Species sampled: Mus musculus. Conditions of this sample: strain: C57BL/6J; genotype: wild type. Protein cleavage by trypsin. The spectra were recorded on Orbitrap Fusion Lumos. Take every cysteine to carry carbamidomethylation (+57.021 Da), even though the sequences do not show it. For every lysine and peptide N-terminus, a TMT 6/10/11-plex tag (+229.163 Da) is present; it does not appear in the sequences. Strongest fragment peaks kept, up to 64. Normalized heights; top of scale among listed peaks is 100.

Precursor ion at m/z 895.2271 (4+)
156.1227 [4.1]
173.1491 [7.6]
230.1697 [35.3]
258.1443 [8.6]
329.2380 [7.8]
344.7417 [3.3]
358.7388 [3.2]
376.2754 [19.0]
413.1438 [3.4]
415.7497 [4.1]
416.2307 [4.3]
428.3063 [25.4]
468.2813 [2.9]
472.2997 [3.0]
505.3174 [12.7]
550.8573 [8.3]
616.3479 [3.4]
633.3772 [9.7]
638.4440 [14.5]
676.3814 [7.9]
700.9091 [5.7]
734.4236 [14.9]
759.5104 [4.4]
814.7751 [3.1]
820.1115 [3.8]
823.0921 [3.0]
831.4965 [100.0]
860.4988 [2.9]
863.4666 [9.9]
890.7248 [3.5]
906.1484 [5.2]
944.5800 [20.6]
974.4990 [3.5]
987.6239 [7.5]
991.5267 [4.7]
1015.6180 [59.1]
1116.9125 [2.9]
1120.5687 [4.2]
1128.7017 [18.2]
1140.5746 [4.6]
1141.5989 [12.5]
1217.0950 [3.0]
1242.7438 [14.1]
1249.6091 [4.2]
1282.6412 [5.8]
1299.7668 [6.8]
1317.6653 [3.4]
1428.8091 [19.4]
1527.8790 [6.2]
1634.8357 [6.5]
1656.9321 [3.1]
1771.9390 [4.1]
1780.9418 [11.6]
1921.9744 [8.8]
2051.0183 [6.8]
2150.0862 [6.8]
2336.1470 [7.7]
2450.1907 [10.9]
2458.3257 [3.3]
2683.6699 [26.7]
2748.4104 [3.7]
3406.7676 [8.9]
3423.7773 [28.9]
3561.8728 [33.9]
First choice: KEDIAINGEVEGKEEEEQETQEK
Certainty: high
Modified residues: only the fixed ones
Monoisotopic mass: 3576.8818 Da
Precursor mass error: -0.7 ppm
Bonds covered: 18 of 22
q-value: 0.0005
Source protein: Neurofilament medium polypeptide (Nefm, P08553)
Species: Mus musculus
Observed mass: 3576.879 Da
Residues whose order the peaks leave open: K1-E2, G12-E15
Assignments: whole tag at 230.1697 | b2²⁺ at 358.7388 | y1 at 376.2754 | y2 at 505.3174 | y3-NH3 at 616.3479 | y3 at 633.3772 | y4 at 734.4236 | b16³⁺ at 820.1115 | b3 at 831.4965 | y5 at 863.4666 | precursor-H2O⁴⁺ at 890.7248 | b4 at 944.5800 | y6-NH3 at 974.4990 | a5 at 987.6239 | y6 at 991.5267 | b5 at 1015.6180 | y7 at 1120.5687 | b6 at 1128.7017 | y17-NH3²⁺ at 1217.0950 | b7 at 1242.7438 | y8 at 1249.6091 | b8 at 1299.7668 | y19²⁺ at 1317.6653 | b9 at 1428.8091 | b10 at 1527.8790 | b11 at 1656.9321 | y12 at 1921.9744 | y13 at 2051.0183 | y14 at 2150.0862 | y16 at 2336.1470 | y17 at 2450.1907 | b16 at 2458.3257